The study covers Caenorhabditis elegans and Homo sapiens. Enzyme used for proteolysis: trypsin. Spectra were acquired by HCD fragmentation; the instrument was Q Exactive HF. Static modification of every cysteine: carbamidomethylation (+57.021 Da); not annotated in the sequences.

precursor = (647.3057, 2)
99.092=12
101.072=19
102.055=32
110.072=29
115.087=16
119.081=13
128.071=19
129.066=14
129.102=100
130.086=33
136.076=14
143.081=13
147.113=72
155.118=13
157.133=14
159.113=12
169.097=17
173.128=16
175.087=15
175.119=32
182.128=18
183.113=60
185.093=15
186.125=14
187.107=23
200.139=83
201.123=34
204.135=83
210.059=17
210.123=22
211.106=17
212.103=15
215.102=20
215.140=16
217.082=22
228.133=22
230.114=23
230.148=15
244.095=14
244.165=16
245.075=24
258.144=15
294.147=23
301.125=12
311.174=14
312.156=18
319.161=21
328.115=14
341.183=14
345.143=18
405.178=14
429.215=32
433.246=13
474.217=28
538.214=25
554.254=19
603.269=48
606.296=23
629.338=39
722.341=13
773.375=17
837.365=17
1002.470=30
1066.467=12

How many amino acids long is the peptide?
Residues: 11.

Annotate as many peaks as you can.
y1 = 147.113, y2 = 294.147, y4 = 538.214, y6 = 722.341, y7 = 837.365, y9 = 1066.467, b2 = 228.133, y1-H2O = 129.102, y1-NH3 = 130.086, y2-CH4SO = 230.148, y3-H2O = 405.178, y4-CH4SO = 474.217, y9-CH4SO = 1002.470, b2-H2O = 210.123, b2-NH3 = 211.106, b3-H2O = 311.174, b3-NH3 = 312.156, b5-H2O = 554.254, a1 = 101.072, a2 = 200.139, Imm-E = 102.055

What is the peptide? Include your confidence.
QVTQDAIDEM(+15.99)K (very high, 99%)